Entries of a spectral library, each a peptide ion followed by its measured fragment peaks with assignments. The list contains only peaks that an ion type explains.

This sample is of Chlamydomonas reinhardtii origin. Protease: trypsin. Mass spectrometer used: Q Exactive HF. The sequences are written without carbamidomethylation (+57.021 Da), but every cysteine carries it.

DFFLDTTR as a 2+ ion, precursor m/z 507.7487
120.081 / 335 <F immonium>
175.119 / 128 <y1>
235.108 / 228 <a2>
263.102 / 74 <b2>
377.214 / 188 <y3>
492.241 / 330 <y4>
523.254 / 126 <b4>
605.328 / 544 <y5>
752.392 / 1000 <y6>
Assignment confidence: firm